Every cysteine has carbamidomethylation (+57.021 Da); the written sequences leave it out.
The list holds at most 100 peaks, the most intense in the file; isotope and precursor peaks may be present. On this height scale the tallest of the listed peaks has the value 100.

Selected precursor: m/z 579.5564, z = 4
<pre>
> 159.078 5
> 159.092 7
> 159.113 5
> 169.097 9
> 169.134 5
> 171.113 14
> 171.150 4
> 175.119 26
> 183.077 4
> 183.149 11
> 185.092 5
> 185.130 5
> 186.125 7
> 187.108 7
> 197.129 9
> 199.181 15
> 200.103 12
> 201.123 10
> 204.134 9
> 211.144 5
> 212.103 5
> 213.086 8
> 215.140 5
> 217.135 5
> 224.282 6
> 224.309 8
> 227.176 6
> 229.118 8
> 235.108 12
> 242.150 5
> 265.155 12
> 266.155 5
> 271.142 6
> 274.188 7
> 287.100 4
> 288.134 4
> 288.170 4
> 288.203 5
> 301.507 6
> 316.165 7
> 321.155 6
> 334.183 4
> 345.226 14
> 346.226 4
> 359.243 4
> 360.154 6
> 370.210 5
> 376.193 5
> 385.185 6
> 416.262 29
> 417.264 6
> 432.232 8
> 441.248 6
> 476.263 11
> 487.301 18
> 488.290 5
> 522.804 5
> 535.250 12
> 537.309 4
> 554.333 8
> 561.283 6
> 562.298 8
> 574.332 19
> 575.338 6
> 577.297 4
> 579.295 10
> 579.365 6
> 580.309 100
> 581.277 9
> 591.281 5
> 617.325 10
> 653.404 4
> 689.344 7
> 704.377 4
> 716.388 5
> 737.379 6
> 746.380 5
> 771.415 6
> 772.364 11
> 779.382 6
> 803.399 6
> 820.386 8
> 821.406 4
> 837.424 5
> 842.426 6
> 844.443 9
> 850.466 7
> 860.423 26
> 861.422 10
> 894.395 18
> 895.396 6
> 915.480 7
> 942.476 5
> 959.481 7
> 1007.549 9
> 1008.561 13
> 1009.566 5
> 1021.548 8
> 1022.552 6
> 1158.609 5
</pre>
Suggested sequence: AVAQALVDSPAFSVVGGGDSAAAVR
Confidence in the match: almost certain
Also possible: none
PTMs: none
Mass error: +2.1 ppm
Explained intensity: 29%
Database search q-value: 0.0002
Labelled peaks:
416.262  y4
175.119  y1
860.423  y10
574.332  y6
487.301  y5
171.113  b2
345.226  y3
861.422  y10 isotope
554.333  b6
316.165  int(PAF)
959.481  y11
274.188  y2
441.248  b5
803.399  y9
271.142  int(AQA)
575.338  y6 isotope
417.264  y4 isotope
746.380  y8
370.210  b4
242.150  b3
942.476  y11-NH3
537.309  b6-NH3
287.100  int(GGGD)
653.404  b7
346.226  y3 isotope

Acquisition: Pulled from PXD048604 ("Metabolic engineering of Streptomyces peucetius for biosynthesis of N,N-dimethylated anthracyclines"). The biological source of the sample is Streptomyces peucetius subsp. caesius. Proteolysis: trypsin. Note that the data were acquired on Q Exactive HF with HCD fragmentation.